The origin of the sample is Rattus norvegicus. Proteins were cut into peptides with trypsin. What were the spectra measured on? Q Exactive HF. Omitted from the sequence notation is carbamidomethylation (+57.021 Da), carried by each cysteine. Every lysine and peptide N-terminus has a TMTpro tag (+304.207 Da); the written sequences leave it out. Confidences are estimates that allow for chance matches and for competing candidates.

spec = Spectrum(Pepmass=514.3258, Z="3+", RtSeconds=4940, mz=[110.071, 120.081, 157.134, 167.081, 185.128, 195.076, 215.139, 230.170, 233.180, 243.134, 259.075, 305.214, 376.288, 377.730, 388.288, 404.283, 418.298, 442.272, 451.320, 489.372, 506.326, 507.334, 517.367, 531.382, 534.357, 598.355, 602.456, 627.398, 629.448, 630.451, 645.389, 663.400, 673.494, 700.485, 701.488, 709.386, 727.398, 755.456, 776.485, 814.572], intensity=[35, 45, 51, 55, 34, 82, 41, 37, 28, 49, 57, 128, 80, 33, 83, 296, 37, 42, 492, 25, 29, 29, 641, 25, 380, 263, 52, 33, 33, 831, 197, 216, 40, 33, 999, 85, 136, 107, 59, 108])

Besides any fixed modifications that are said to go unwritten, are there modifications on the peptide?
Yes. Mods: oxidation on M7.

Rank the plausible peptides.
VLLALEM(+15.99)K (0.99)

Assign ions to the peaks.
701.488: b4, 630.451: b3, 517.367: b2, 451.320: y1, 534.357: y2-CH4SO, 404.283: b1, 598.355: y2, 663.400: y3-CH4SO, 727.398: y3, 305.214: cleaved tag, 814.572: b5, 709.386: y3-H2O, 376.288: a1, 776.485: y4-CH4SO, 602.456: a3, 157.134: int. LA-CO, 243.134: int. LE, 215.139: int. LE-CO, 673.494: a4, 185.128: int. LA, 489.372: a2